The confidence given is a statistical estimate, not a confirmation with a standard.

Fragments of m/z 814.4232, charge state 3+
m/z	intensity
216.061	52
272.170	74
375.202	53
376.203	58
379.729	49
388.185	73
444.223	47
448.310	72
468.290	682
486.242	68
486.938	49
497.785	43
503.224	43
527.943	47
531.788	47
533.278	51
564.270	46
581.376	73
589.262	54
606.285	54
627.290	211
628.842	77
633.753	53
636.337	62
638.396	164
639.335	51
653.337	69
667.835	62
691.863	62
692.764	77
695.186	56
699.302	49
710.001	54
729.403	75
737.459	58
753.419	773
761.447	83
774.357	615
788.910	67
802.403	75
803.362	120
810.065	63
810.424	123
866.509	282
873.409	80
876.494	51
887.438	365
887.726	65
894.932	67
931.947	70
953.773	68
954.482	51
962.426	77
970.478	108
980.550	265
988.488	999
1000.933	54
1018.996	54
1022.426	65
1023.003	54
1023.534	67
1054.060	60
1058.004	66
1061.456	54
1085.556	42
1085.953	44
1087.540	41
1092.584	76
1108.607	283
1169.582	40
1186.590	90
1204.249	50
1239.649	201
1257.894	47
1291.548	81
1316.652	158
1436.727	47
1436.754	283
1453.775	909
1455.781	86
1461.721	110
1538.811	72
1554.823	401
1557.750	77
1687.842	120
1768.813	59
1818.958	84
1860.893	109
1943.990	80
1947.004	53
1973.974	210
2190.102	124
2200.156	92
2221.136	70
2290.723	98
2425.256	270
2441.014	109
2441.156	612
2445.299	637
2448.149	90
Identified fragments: 272.170 = y2 +PR, 468.290 = y4 +PV, 581.376 = y5 +L, 638.396 = y6 +G, 753.419 = y7 +D, 866.509 = y8 +L, 980.550 = y9 +N, 1108.607 = y10 +Q, 1453.775 = y13 +PTF, 1554.823 = y14 +T, 627.290 = b6, 774.357 = b7 +F, 887.438 = b8 +I, 444.223 = b8++, 988.488 = b9 +T, 1186.590 = b11 +PT, 1461.721 = b13 +FQ, 1860.893 = b17, 1973.974 = b18 +L, 1436.754 = y13-NH3, 970.478 = b9-H2O, 1557.750 = b14-H2O, 375.202 = GGFL internal
Peptide call: DHGGFLFITPTFQNLDGLPVPR
Certainty: secure
Modifications: none
Molecular formula: C114H169N29O31
Precursor error: -2.5 ppm
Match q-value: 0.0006
Source protein: Zinc finger FYVE domain-containing protein 16 (Zfyve16, Q80U44)
Residues: 1136-1157
Protein's organism: Mus musculus

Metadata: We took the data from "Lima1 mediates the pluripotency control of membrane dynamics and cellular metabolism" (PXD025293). The analysed material came from Mus musculus. Experimental condition: treatment: proximity-dependent biotinylation of Lima1 interactors; extract: anti-biotin antibody enrichment of biotinylated peptides. Proteins were proteolysed with trypsin. For these measurements the instrument was timsTOF Pro. Multiply charged fragments may be listed at their singly charged m/z, since the data were charge-deconvoluted.